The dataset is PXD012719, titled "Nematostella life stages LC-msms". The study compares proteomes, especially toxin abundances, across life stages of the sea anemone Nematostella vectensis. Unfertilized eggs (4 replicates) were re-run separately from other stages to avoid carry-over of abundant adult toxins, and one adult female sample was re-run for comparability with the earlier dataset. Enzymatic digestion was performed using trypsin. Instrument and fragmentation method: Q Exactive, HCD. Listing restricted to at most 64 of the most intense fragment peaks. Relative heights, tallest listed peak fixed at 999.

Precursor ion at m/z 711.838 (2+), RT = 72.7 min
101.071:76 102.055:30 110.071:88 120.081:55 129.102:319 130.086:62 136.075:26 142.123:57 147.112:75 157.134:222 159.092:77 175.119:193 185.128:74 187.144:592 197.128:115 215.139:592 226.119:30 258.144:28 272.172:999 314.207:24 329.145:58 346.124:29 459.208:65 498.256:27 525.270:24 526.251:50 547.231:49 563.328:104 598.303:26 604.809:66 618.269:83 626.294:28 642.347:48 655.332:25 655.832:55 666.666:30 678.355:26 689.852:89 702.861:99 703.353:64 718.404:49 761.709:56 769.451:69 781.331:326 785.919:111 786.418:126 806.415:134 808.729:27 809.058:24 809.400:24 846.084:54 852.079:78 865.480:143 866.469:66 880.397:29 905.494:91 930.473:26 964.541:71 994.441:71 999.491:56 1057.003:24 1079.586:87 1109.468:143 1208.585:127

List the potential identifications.
#1 TLVDNVYAC(+57.02)DPR	99%

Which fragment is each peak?
imm. Y 136.075, y1 175.119, a2 187.144, b2-H2O 197.128, b2 215.139, y2 272.172, b3 314.207, int. VDN 329.145, b5-H2O 525.270, b5-NH3 526.251, y4 547.231, y5 618.269, b6 642.347, y6 781.331, y7 880.397, y8 994.441, y9 1109.468